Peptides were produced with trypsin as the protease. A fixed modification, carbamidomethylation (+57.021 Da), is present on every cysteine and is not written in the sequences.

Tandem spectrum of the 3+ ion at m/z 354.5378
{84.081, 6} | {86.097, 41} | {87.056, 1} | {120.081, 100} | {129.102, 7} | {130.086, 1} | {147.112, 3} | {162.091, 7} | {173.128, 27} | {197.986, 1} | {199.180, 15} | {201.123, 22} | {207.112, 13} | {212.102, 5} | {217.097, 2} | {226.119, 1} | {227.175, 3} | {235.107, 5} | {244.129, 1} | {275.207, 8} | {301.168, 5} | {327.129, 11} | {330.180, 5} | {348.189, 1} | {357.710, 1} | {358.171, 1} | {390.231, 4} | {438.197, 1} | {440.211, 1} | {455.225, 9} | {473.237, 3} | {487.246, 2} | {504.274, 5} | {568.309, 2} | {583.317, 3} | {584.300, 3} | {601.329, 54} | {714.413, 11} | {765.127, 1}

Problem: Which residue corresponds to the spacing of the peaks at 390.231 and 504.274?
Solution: A gap of 114.043 fits asparagine (N), residue mass 114.043.

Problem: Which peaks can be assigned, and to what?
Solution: 84.081 is imm K-NH3, 86.097 is imm L/I, 87.056 is imm N, 120.081 is imm F, 129.102 is y1-H2O, 130.086 is y1-NH3, 147.112 is y1, 173.128 is internal SL-CO, 199.180 is internal LL-CO, 201.123 is internal SL, 207.112 is a2, 212.102 is internal PN, 217.097 is b2-H2O, 227.175 is internal LL, 235.107 is b2, 244.129 is y4-NH3^2, 275.207 is y2, 301.168 is y5^2, 327.129 is internal PND, 330.180 is b3-H2O, 348.189 is b3, 357.710 is y6^2, 358.171 is internal NDK, 390.231 is y3, 440.211 is internal LPND, 455.225 is internal PNDK, 487.246 is y4-NH3, 504.274 is y4, 583.317 is y5-H2O, 584.300 is y5-NH3, 601.329 is y5, 714.413 is y6

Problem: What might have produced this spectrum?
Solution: FSLLPNDKK (firm, 99%)

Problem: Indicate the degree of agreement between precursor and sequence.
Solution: m/z (calc) = 354.5378; error = -0.1 ppm.

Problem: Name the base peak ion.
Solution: The peak at m/z 120.081 is the ion imm F, which here means the immonium ion of phenylalanine.

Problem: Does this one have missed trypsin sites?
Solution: Yes, 1: after K8.